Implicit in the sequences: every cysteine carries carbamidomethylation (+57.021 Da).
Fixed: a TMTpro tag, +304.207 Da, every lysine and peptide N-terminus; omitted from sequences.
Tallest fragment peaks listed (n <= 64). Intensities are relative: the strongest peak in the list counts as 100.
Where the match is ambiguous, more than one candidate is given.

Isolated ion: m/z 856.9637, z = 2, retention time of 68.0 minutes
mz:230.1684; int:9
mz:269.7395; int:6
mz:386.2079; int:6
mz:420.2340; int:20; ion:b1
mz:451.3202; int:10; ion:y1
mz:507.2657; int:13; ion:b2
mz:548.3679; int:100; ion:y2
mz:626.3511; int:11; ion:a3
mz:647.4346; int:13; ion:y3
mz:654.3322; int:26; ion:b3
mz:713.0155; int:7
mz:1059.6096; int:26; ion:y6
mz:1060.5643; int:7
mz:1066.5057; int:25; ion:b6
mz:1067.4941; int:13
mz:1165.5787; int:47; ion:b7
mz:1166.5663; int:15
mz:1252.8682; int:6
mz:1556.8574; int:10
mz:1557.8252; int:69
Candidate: DSFPWEVPK
Est. probability: 90%
Elemental formula: C69[13C]14H123N13[15N]4O21
Monoisotopic mass: 1711.9431 Da
Intensity explained: 66%
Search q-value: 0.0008
Precursor neutral mass: 1711.913 Da

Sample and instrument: The study's record names Homo sapiens and Bos taurus. Experimental condition: strain: Expi293; material: cell line tryptic peptides; treatment: Tris quench. Protease used: trypsin. Acquisition details: instrument Orbitrap Ascend, fragmentation HCD.